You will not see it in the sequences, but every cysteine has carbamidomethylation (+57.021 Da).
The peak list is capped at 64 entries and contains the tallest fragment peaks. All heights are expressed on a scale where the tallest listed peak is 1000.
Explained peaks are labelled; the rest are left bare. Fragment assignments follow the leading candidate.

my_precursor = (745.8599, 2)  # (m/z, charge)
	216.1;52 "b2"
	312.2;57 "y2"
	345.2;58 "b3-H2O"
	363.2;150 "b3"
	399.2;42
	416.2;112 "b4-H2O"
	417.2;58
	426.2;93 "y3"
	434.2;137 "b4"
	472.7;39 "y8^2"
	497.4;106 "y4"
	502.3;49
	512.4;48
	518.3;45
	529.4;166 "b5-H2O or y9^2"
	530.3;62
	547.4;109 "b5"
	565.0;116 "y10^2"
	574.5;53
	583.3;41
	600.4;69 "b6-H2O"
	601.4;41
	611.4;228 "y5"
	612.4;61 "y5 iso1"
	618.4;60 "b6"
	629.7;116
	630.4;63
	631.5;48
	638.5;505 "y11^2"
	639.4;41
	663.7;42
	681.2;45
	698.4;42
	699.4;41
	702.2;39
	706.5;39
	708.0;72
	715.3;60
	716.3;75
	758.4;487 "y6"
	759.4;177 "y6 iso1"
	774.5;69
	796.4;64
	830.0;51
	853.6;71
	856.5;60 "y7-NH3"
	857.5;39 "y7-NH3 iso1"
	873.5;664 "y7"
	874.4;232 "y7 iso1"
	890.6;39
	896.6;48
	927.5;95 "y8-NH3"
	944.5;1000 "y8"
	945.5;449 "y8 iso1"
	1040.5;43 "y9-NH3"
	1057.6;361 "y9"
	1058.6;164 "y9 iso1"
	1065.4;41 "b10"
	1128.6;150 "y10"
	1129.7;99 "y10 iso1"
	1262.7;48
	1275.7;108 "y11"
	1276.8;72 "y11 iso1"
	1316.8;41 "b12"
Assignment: SQFALADFNANHR
Chance of being right: 0.99
Formula: C65H95N21O20 | Calculated mass: 1489.7062 Da | Precursor error: -0.7 ppm | Bonds covered: 11 of 12 | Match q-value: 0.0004

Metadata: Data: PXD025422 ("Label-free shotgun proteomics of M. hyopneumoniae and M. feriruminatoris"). Organisms in this study: Mesomycoplasma hyopneumoniae 232 and Mycoplasma feriruminatoris. Sample conditions: strain: 232; material: cells; medium: Hayflick medium without glucose with 0.5% sodium pyruvate; time: 48 h growth. The peptides result from digestion with trypsin. Precursors were fragmented using CID; instrument: LTQ Orbitrap Velos. MS2 resolution: low (0.5 m/z tolerance).